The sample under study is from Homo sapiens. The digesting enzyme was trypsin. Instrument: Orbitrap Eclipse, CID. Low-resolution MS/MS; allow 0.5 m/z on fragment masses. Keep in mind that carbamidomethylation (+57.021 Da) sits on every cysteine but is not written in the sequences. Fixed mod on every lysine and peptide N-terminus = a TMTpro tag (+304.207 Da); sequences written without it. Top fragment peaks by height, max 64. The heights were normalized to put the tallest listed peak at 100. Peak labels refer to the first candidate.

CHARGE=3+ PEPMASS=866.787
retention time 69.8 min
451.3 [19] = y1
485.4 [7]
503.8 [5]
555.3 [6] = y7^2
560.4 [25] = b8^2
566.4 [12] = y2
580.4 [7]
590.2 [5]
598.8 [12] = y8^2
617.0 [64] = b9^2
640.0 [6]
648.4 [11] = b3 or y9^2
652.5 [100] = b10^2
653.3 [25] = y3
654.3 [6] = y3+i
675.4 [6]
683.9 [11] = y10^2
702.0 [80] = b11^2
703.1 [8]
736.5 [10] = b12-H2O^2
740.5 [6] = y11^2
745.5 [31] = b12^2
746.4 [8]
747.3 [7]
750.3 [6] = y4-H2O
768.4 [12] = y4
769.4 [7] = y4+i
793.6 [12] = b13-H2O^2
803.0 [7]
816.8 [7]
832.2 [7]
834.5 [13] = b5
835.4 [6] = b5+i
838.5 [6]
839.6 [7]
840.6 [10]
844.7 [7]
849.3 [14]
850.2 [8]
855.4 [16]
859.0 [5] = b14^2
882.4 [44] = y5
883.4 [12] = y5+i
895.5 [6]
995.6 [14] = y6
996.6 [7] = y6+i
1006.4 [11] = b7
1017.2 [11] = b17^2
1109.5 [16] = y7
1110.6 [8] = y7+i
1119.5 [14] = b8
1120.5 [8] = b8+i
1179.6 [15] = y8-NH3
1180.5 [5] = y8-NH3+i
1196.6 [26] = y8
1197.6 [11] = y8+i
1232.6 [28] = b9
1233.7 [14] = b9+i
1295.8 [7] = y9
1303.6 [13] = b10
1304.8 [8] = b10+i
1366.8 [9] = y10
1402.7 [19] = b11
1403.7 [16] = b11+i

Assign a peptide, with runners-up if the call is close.
EVDADGDLIAVSNLNDSDK
Conf.: 99%

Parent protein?
Gasdermin-E (GSDME, O60443), residues 12 to 30.

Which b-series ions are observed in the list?
b5, b7, b8, b9, b10, b11, b12, b14 and b17.